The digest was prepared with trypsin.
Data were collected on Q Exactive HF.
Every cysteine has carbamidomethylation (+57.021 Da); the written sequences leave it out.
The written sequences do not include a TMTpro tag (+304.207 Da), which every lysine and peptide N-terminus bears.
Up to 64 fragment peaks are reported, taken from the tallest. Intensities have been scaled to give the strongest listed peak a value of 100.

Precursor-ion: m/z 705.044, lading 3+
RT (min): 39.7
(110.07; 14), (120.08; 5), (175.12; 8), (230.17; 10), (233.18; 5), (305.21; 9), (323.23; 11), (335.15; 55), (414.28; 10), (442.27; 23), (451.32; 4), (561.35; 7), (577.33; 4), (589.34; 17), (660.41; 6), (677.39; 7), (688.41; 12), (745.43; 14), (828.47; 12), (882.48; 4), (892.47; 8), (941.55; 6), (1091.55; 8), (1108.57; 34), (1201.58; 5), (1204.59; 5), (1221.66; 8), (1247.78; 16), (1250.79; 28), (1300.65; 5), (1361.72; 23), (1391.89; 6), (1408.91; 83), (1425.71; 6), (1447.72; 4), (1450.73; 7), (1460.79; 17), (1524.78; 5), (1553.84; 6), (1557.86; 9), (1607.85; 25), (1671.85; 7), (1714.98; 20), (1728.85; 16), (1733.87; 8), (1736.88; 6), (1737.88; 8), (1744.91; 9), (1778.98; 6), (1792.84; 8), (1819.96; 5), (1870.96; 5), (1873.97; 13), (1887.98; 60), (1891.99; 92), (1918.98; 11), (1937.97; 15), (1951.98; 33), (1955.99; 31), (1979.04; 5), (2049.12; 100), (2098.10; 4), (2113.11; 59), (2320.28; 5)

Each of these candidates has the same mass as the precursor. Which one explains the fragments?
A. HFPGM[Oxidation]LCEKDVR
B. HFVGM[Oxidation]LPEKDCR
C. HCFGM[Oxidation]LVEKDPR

Option B, HFVGM[Oxidation]LPEKDCR. The matched b and y ions number 5 for A, 14 for B and 3 for C.

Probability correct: 99%
Matched peaks:
- parent, 2113.11
- y2, 335.15
- y6, 1108.57
- y11-CH4SO, 1607.85
- y9-CH4SO, 1361.72
- b1, 442.27
- b10-CH4SO, 1714.98
- b2, 589.34
- y10-CH4SO, 1460.79
- immonium H, 110.07
- b4, 745.43
- b3, 688.41
- b5-CH4SO, 828.47
- a1, 414.28
- whole tag, 305.21
- b5, 892.47
- y6-NH3, 1091.55
- y7, 1221.66
- y1, 175.12
- y11, 1671.85
- a2, 561.35
- b6-CH4SO, 941.55
- b10, 1778.98
- y9, 1425.71
- a3, 660.41
- immonium F, 120.08
- y10, 1524.78
- y4, 882.48